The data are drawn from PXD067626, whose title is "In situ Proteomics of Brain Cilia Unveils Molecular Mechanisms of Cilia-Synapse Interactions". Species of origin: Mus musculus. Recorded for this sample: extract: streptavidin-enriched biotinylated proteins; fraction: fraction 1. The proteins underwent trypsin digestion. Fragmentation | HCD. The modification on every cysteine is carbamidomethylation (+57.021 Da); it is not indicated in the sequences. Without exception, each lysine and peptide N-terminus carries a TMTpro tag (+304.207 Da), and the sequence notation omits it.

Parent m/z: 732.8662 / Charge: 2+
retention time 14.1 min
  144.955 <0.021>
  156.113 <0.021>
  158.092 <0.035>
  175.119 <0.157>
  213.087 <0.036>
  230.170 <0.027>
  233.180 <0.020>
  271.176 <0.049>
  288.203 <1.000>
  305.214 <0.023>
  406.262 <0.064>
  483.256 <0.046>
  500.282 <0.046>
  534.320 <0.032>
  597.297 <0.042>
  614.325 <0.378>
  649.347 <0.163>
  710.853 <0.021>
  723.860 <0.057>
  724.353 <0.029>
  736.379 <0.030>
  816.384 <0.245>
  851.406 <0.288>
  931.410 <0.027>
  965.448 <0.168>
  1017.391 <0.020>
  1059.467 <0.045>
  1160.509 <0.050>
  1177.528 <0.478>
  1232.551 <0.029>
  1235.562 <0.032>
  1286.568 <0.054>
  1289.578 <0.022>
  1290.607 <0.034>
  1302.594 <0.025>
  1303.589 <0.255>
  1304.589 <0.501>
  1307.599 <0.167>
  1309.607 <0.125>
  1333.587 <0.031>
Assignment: TQDSDNPDLR 0.99
Modified residues: only the fixed ones
Formula: C53[13C]7H98N16[15N]2O24
Calculated mass: 1463.7177 Da
Error: +0.1 ppm
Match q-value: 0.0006
Neutral mass: 1463.718 Da
Ion assignments:
y1: 175.119
y2: 288.203
y4: 500.282
y5: 614.325
y7: 816.384
y8: 931.410
y9: 1059.467
b1: 406.262
b2: 534.320
b3: 649.347
b4: 736.379
b5: 851.406
b6: 965.448
b8: 1177.528
b9: 1290.607
y1-17: 158.092
y2-17: 271.176
y4-17: 483.256
y5-17: 597.297
b8-17: 1160.509
parent-18^2+: 723.860
parent-17^2+: 724.353
internal-PD: 213.087
intact tag: 305.214